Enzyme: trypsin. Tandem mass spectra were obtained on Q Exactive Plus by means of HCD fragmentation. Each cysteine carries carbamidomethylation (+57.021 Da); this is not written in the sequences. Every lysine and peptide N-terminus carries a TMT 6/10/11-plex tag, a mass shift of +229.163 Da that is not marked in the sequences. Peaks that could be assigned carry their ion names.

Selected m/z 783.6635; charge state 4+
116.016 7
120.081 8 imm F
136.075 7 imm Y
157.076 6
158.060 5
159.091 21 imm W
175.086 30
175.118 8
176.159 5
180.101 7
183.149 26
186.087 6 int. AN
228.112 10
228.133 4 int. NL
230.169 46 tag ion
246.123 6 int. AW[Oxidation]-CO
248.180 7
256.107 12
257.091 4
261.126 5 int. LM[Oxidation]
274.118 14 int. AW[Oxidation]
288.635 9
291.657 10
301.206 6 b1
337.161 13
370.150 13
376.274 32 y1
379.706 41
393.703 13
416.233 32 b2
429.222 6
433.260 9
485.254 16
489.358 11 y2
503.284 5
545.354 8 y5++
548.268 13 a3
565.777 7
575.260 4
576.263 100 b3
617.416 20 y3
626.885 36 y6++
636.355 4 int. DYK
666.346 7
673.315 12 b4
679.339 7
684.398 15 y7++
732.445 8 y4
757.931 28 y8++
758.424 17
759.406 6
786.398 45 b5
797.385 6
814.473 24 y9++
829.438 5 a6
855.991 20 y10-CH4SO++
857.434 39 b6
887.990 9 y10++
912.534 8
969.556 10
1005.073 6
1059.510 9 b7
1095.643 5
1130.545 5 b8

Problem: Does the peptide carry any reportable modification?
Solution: Yes. Modification(s): oxidation on W7 and oxidation on M11.

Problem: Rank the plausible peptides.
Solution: ADCPIAW[Oxidation]ANLM[Oxidation]LFDYKDQLK, 90%

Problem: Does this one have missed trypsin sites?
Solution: Total missed: 1 (after K16).

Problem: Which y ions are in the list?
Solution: y1, y2, y3, y4, y5, y6, y7, y8, y9 and y10.